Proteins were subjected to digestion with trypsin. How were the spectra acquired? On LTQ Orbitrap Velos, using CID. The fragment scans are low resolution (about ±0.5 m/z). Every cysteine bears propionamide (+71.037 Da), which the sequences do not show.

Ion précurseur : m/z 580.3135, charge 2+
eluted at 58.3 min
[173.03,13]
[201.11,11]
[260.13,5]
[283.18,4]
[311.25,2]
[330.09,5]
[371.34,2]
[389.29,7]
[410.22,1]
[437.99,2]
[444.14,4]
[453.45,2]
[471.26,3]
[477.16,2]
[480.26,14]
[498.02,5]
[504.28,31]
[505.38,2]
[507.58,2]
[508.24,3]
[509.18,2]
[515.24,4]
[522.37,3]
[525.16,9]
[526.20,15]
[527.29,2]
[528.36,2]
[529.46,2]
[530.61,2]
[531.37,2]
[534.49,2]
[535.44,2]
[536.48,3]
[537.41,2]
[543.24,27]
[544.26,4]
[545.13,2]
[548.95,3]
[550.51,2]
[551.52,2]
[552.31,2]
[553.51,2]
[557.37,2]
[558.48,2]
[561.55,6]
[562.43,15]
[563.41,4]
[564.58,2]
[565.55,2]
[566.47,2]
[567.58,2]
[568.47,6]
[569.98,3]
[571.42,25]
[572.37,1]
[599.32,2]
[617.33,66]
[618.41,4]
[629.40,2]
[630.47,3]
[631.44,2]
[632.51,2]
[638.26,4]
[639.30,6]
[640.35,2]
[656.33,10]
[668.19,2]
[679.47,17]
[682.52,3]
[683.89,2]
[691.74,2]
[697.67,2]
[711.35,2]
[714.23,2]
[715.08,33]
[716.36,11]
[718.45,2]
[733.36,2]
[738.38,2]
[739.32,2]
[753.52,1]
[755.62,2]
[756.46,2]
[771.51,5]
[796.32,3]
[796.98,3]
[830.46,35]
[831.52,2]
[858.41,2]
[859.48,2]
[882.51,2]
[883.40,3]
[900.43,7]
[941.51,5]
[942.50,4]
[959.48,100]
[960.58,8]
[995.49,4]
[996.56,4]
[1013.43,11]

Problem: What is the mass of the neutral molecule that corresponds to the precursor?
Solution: Applying (m/z − 1.00728) × 2 yields 1158.612 Da.

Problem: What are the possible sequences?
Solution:
  SIENVIDELK 0.99

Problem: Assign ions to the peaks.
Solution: 959.48 is y8 | 617.33 is y5 | 830.46 is y7 | 504.28 is y4 | 543.24 is b5 | 571.42 is parent-H2O++ | 526.20 is b5-NH3 | 480.26 is y8++ | 173.03 is a2 | 1013.43 is b9 | 716.36 is y6 | 201.11 is b2 | 656.33 is b6 | 525.16 is b5-H2O | 960.58 is y8 isotope | 900.43 is b8 | 389.29 is y3 | 639.30 is b6-NH3 | 941.51 is y8-H2O | 330.09 is b3 | 771.51 is b7 | 260.13 is y2 | 444.14 is b4 | 995.49 is b9-H2O | 638.26 is b6-H2O | 544.26 is b5 isotope | 618.41 is y5 isotope | 515.24 is a5 | 883.40 is b8-NH3 | 527.29 is b5-NH3 isotope | 831.52 is y7 isotope | 505.38 is y4 isotope | 640.35 is b6-NH3 isotope

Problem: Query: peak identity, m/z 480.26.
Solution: Peak at m/z 480.26, assigned y8++: the last 8 residues (ENVIDELK), charge 2+.

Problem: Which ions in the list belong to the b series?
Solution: b2, b3, b4, b5, b6, b7, b8 and b9.